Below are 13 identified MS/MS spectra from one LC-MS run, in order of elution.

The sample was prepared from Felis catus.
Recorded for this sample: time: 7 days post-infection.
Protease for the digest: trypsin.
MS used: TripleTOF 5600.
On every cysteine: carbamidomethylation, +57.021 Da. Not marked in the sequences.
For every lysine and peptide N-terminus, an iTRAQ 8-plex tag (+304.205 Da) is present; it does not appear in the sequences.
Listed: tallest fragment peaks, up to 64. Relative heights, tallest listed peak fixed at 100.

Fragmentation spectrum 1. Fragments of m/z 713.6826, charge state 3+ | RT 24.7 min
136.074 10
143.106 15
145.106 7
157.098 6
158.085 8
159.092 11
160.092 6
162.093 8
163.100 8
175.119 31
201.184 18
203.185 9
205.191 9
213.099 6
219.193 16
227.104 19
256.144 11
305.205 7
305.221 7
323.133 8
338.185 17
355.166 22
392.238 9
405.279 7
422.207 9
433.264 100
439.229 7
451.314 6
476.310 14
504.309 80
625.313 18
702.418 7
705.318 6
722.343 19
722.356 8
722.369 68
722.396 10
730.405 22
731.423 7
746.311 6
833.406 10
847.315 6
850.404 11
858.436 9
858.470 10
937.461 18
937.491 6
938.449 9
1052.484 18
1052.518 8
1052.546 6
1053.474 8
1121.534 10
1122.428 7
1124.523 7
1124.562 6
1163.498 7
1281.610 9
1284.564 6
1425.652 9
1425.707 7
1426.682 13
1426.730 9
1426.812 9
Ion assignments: {"175.119": "y1", "338.185": "y2", "439.229": "y3", "625.313": "y4", "722.356": "y5", "850.404": "y6", "937.461": "y7", "1052.484": "y8", "1281.610": "y10", "705.318": "y11^2", "433.264": "b1", "504.309": "b2", "730.405": "b4", "858.470": "b5", "422.207": "y3-NH3", "833.406": "y6-NH3", "1163.498": "y9-NH3", "405.279": "a1", "476.310": "a2", "227.104": "PE internal", "136.074": "imm. Y", "159.092": "imm. W"}
Match: QAPEQTQDSQPWTYR 0.99
Bonds covered: 12 of 14

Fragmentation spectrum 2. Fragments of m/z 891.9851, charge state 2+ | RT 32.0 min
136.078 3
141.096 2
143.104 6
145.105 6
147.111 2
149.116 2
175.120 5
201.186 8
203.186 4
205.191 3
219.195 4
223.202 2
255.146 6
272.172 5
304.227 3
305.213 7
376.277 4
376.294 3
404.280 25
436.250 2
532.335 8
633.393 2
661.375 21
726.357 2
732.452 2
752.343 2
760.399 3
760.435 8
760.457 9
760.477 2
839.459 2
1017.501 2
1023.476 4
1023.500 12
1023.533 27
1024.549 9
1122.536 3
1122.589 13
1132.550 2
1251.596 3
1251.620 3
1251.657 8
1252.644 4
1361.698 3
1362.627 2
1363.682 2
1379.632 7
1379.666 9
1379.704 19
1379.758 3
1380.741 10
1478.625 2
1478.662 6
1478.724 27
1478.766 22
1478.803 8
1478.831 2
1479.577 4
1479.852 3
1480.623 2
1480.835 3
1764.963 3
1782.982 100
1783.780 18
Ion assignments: {"175.120": "y1", "272.172": "y2", "726.357": "y5", "1023.533": "y8", "1122.589": "y9", "1251.620": "y10", "1379.704": "y11", "404.280": "b1", "532.335": "b2", "661.375": "b3", "760.457": "b4", "255.146": "y2-NH3", "1361.698": "y11-H2O", "633.393": "a3", "732.452": "a4", "136.078": "imm. Y", "305.213": "cleaved tag"}
Match: VQEVPSLYYQPR 0.99
Bonds covered: 7 of 11

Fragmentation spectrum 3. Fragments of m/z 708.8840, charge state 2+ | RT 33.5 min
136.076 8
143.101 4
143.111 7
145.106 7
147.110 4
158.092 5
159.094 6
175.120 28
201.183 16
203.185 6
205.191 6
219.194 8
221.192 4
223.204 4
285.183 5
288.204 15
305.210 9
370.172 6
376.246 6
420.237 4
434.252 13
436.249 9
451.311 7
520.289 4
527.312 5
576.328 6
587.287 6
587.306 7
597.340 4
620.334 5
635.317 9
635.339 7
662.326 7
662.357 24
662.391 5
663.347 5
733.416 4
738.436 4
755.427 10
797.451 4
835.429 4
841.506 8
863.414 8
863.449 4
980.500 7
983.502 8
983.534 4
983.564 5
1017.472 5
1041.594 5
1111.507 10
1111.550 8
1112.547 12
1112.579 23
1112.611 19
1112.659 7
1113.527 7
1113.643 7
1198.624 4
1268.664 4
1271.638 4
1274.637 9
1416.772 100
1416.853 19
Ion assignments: {"175.120": "y1", "597.340": "y5", "797.451": "y7", "983.534": "y8", "434.252": "b1", "620.334": "b2", "733.416": "b3", "158.092": "y1-NH3", "370.172": "y3-NH3", "1416.772": "prec", "159.094": "imm. W"}
Match: EWLSPLPDR 0.90
Bonds covered: 5 of 8

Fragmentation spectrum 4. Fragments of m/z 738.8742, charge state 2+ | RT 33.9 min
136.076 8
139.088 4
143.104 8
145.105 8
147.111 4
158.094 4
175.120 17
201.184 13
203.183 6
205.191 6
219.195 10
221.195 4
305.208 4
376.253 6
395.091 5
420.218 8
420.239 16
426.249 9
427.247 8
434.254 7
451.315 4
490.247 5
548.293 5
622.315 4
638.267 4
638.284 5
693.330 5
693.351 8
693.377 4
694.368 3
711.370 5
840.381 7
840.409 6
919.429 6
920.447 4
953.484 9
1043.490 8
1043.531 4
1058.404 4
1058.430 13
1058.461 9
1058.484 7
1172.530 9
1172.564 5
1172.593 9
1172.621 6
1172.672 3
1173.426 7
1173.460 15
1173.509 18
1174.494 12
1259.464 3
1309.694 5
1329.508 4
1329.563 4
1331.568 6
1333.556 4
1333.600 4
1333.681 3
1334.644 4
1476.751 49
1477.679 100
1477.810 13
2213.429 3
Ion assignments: {"175.120": "y1", "1043.490": "y9", "434.254": "b1", "622.315": "b3", "158.094": "y1-NH3", "1476.751": "prec", "136.076": "imm. Y"}
Match: EGMVSIMSYR 0.90
Bonds covered: 3 of 9

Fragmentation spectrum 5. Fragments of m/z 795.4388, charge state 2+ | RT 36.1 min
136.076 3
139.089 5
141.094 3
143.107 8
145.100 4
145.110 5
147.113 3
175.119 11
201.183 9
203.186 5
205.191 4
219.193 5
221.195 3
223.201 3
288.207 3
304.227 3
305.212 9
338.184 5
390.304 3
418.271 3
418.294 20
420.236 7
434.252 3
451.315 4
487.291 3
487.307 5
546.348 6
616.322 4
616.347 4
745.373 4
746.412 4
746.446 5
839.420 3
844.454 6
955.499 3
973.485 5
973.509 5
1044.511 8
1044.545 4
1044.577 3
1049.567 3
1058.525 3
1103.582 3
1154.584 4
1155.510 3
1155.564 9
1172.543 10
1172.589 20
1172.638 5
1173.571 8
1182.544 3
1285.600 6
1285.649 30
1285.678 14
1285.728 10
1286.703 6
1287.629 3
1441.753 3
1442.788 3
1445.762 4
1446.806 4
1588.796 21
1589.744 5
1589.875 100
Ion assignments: {"175.119": "y1", "487.291": "y4", "616.347": "y5", "745.373": "y6", "844.454": "y7", "973.485": "y8", "1044.545": "y9", "1172.589": "y10", "418.294": "b1", "546.348": "b2", "746.446": "b4", "1103.582": "b7", "955.499": "y8-H2O", "1154.584": "y10-H2O", "1155.564": "y10-NH3", "390.304": "a1", "1589.875": "prec", "305.212": "cleaved tag"}
Match: IQAEVEEQLAR 0.99
Bonds covered: 8 of 10

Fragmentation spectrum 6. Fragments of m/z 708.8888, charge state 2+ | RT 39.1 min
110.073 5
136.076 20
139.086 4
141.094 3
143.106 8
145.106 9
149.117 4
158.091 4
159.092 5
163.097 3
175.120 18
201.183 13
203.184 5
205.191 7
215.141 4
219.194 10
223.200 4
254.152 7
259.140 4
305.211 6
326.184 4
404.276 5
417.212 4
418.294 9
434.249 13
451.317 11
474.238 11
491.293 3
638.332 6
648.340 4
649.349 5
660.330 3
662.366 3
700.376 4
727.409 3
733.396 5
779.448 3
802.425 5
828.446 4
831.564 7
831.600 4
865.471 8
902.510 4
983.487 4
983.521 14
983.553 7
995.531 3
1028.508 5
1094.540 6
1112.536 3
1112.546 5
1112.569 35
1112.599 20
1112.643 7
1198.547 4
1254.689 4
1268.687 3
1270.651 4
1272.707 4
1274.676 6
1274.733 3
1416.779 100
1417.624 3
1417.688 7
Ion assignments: {"175.120": "y1", "779.448": "y6", "983.521": "y8", "434.249": "b1", "865.471": "b5", "158.091": "y1-NH3", "259.140": "y2-NH3", "648.340": "y5-H2O", "700.376": "prec-NH3^2", "1416.779": "prec", "136.076": "imm. Y", "305.211": "cleaved tag"}
Match: EGFINYLTR 0.99
Bonds covered: 4 of 8

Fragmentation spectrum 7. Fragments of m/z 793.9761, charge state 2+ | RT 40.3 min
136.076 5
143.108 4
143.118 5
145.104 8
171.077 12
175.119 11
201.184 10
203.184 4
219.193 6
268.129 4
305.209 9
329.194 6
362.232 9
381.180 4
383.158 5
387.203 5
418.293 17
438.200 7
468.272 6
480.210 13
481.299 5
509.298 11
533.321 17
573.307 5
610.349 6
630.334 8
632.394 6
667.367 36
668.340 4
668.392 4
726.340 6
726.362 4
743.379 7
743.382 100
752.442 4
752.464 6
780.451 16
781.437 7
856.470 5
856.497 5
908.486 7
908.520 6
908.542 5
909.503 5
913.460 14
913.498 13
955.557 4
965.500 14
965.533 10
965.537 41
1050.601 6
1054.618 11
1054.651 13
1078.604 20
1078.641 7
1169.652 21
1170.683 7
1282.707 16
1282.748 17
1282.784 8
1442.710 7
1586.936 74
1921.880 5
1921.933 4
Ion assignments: {"175.119": "y1", "856.497": "y8", "955.557": "y9", "1054.651": "y10", "1169.652": "y11", "418.293": "b1", "533.321": "b2", "632.394": "b3", "1282.748": "b10-NH3", "1586.936": "prec", "305.209": "cleaved tag"}
Match: IDVVVNNAGILR 0.90
Bonds covered: 5 of 11

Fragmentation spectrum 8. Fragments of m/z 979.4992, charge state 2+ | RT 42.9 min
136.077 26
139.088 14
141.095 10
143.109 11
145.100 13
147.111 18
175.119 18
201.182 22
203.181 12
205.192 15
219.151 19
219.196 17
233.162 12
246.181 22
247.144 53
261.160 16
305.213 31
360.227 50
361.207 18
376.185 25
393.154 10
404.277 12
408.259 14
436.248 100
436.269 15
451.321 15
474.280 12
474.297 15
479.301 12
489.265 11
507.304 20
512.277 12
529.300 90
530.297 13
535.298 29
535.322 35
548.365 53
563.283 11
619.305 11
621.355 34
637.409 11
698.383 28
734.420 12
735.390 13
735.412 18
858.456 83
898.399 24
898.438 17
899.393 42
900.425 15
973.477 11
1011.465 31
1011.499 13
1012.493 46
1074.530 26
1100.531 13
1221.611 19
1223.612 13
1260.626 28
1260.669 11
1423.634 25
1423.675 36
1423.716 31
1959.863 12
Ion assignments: {"175.119": "y1", "529.300": "y5", "858.456": "y8", "973.477": "y9", "1074.530": "y10", "1260.626": "y11", "1423.675": "y12", "436.248": "b1", "535.322": "b2", "698.383": "b3", "1100.531": "b6", "512.277": "y5-NH3", "408.259": "a1", "136.077": "imm. Y", "305.213": "cleaved tag"}
Match: MVYWTDISEPSIGR 0.99
Bonds covered: 8 of 13

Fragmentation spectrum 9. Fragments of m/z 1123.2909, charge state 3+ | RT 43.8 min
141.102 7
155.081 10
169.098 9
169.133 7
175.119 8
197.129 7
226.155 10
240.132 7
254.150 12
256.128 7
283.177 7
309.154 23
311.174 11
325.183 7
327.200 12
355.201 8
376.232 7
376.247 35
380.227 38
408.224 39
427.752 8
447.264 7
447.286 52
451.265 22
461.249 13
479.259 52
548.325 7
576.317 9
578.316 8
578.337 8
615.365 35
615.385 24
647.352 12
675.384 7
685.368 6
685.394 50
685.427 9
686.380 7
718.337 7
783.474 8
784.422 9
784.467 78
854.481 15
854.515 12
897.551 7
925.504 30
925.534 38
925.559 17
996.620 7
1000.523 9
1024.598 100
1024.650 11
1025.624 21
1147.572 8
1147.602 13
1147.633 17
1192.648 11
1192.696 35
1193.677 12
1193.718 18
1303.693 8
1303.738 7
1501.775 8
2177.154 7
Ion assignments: {"175.119": "y1", "685.394": "y6", "784.467": "y7", "1000.523": "y9", "1147.602": "y10", "1303.693": "y12", "1501.775": "y14", "376.247": "b1", "447.286": "b2", "615.385": "b4", "783.474": "b6", "854.515": "b7", "925.534": "b8", "1024.598": "b9", "1192.696": "b11", "925.504": "y18-H2O^2", "141.102": "AP-CO internal", "155.081": "PG internal", "169.098": "AP internal", "169.133": "VP-CO internal", "197.129": "VP internal", "240.132": "APA internal", "254.150": "PGV internal", "256.128": "PTG internal", "309.154": "PGPG internal", "325.183": "PGVA internal", "408.224": "PAPAA internal", "479.259": "PAPAAA internal"}
Match: AAPAPAAAVPAPGPGVAPVPTGVFTDVPVSNIR 0.90
Bonds covered: 15 of 32

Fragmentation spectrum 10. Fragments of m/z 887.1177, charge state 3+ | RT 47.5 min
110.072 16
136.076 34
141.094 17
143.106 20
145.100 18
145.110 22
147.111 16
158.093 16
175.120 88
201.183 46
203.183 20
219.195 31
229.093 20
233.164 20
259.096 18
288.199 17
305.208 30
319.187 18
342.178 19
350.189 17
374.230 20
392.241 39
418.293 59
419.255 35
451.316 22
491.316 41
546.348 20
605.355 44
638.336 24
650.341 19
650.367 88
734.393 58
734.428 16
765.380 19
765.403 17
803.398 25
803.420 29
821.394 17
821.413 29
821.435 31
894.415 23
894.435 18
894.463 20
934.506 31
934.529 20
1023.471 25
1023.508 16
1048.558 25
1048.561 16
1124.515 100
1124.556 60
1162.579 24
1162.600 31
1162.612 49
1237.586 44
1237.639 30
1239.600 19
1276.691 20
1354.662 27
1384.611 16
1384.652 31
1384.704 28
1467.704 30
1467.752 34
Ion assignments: {"175.120": "y1", "288.199": "y2", "650.367": "y5", "765.380": "y6", "894.435": "y7", "1023.471": "y8", "1124.515": "y9", "1237.586": "y10", "1384.652": "y11", "392.241": "b1", "491.316": "b2", "605.355": "b3", "734.393": "b4", "821.435": "b5", "934.506": "b6", "1048.558": "b7", "1162.600": "b8", "158.093": "y1-NH3", "803.420": "b5-H2O", "229.093": "NN internal", "342.178": "LNN internal", "136.076": "imm. Y"}
Match: SVNESLNNLFITEEDYQALR 0.99
Bonds covered: 17 of 19

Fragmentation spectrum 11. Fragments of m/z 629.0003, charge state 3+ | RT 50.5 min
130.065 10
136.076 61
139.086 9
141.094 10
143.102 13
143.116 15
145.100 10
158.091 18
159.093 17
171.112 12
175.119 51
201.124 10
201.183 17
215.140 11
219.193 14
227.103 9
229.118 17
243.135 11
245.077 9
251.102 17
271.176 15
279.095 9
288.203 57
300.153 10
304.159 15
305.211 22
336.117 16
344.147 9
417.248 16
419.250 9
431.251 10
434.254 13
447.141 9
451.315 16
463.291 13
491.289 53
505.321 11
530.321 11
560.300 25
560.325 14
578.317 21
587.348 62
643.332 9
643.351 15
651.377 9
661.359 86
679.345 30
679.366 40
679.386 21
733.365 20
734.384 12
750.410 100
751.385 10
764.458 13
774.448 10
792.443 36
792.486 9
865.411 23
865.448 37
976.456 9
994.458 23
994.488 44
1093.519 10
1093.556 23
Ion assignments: {"175.119": "y1", "288.203": "y2", "417.248": "y3", "530.321": "y4", "587.348": "y5", "750.410": "y6", "865.448": "y7", "994.488": "y8", "1093.556": "y9", "491.289": "b1", "578.317": "b2", "679.366": "b3", "792.443": "b4", "158.091": "y1-NH3", "271.176": "y2-NH3", "976.456": "y8-H2O", "560.300": "b2-H2O", "661.359": "b3-H2O", "774.448": "b4-H2O", "463.291": "a1", "651.377": "a3", "764.458": "a4", "143.116": "GL-CO internal", "171.112": "GL internal", "201.124": "VE-CO internal", "215.140": "TL internal", "229.118": "VE internal", "245.077": "ED internal", "251.102": "DY-CO internal", "279.095": "DY internal", "300.153": "GLE internal", "336.117": "DYG internal", "136.076": "imm. Y", "159.093": "imm. W", "305.211": "cleaved tag"}
Match: WSTLVEDYGLELR 0.99
Bonds covered: 12 of 12

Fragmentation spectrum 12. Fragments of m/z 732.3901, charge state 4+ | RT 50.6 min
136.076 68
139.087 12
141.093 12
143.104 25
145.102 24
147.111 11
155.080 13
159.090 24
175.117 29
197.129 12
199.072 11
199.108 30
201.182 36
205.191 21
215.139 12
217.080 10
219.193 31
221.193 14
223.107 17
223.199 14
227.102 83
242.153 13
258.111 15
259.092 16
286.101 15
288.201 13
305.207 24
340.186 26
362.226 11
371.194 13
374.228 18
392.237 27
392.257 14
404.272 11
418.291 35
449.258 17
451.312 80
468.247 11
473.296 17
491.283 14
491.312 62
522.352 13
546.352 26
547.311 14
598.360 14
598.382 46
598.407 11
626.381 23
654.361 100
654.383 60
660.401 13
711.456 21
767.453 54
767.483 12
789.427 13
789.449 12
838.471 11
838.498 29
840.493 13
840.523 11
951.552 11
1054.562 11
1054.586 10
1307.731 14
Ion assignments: {"451.312": "y1", "598.382": "y2", "711.456": "y3", "840.523": "y4", "1307.731": "y8", "392.237": "b1", "491.312": "b2", "654.383": "b3", "767.453": "b4", "838.498": "b5", "1054.562": "b7", "951.552": "y5-NH3", "473.296": "b2-H2O", "626.381": "a3", "340.186": "PEI internal", "136.076": "imm. Y"}
Match: SVYIATDSESYVPEIQELFK 0.99
Bonds covered: 11 of 19

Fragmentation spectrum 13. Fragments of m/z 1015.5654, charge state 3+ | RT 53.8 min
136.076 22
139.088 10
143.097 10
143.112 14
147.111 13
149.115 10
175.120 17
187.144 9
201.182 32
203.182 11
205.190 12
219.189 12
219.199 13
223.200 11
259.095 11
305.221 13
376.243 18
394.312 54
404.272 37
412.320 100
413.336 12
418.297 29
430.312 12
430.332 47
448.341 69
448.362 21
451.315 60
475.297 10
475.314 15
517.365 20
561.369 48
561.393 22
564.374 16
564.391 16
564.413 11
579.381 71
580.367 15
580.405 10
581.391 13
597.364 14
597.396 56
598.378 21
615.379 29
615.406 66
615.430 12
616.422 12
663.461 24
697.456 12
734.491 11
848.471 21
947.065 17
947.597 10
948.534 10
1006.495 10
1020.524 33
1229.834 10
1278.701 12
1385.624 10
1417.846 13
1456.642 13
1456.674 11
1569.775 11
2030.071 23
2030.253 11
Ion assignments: {"451.315": "y1", "564.413": "y2", "663.461": "y3", "734.491": "y4", "376.243": "b1", "475.314": "b2", "848.471": "b7", "1020.524": "b9", "1385.624": "b12", "1456.674": "b13", "1569.775": "b14", "136.076": "imm. Y"}
Match: AVSGASAGDYSDAIETLLTAIAVIK 0.90
Bonds covered: 11 of 24